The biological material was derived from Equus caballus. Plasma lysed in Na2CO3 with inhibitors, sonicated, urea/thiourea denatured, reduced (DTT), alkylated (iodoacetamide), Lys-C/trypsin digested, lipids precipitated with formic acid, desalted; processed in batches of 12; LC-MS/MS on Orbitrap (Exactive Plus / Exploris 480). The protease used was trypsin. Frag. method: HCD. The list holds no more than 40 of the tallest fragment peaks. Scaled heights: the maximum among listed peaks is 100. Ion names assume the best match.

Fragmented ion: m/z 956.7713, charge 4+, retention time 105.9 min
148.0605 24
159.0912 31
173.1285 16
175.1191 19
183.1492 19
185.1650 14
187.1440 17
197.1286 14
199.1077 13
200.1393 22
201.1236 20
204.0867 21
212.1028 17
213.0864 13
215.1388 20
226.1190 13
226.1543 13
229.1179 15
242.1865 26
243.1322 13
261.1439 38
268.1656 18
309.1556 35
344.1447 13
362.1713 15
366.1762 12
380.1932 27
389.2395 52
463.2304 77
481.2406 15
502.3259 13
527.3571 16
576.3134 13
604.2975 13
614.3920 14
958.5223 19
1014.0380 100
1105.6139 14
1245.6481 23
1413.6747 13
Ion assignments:
| m/z | ion |
|---|---|
| 148.0605 | y1 +E |
| 261.1439 | y2 +L |
| 389.2395 | y3 +K |
| 502.3259 | y4 +L |
| 1105.6139 | y9 |
| 200.1393 | b2 +AK |
| 527.3571 | b5 +LTI |
| 614.3920 | b6 +S |
| 1014.0380 | b20^2 |
| 243.1322 | y2-18 |
| 1245.6481 | b25-17^2 |
| 268.1656 | int(PGI) |
| 309.1556 | int(PPN) |
| 344.1447 | int(DVE) |
| 362.1713 | int(VFD) |
| 380.1932 | int(PPNA) |
| 481.2406 | int(PPNAT) |
Potential peptides:
1. AKLTISPDYAYGATGHPGIIPPNATLVFDVELLKLE - 0.90
Elemental formula: C178H279N41O52
Calculated mass: 3823.0448 Da
Cleavages seen: 9 of 35
Neutral mass: 3823.056 Da
Residues the ladder does not order: A1-K2, L3-I5, P7-I20, P21-V27, F28-L32